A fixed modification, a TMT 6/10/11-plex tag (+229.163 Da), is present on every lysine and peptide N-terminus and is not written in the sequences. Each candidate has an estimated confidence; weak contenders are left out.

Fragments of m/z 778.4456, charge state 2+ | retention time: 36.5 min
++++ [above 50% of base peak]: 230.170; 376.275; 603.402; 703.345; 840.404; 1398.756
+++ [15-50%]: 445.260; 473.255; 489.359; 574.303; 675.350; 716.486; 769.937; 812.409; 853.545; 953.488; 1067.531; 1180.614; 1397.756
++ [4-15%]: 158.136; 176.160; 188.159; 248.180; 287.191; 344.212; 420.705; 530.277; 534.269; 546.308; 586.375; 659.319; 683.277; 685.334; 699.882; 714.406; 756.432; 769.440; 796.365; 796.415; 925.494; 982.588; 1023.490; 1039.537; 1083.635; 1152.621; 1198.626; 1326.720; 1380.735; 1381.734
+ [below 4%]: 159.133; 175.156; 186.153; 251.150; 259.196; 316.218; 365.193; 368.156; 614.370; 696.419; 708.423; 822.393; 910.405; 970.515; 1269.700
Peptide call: GGETEHINLK (99%)
Chemical formula: C62[13C]8H116N16[15N]2O21 | Mass error: -0.3 ppm | Bond coverage: 9 of 9 | Protein match: Small ubiquitin-related modifier (Sumo, O97102) | Organism: Drosophila melanogaster | Order not fixed by the main ion series: none
Fragment annotation:
| m/z | ion |
|---|---|
| 376.275 | y1 |
| 489.359 | y2 |
| 603.402 | y3 |
| 716.486 | y4 |
| 853.545 | y5 |
| 982.588 | y6 |
| 1083.635 | y7 |
| 1269.700 | y9 |
| 287.191 | b1 |
| 344.212 | b2 |
| 473.255 | b3 |
| 574.303 | b4 |
| 703.345 | b5 |
| 840.404 | b6 |
| 420.705 | b6++ |
| 953.488 | b7 |
| 1067.531 | b8 |
| 534.269 | b8++ |
| 1180.614 | b9 |
| 586.375 | y3-NH3 |
| 685.334 | b5-H2O |
| 822.393 | b6-H2O |
| 259.196 | a1 |
| 316.218 | a2 |
| 445.260 | a3 |
| 546.308 | a4 |
| 675.350 | a5 |
| 812.409 | a6 |
| 925.494 | a7 |
| 1039.537 | a8 |
| 1152.621 | a9 |
| 769.440 | p-H2O++ |
| 769.937 | p-NH3++ |
| 251.150 | int(HI) |
| 365.193 | int(HIN) |
| 368.156 | int(TEH) |
| 230.170 | tag ion |

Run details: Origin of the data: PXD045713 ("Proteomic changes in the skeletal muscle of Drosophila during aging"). Species: Drosophila melanogaster. Recorded for this sample: run type: fraction series; strain: w1118; material: thorax (skeletal muscle), male; mixed conditions: age 1 week and 8 weeks; fraction: 10. Protease: trypsin. For these measurements the instrument was Orbitrap Fusion and fragmentation was done by HCD.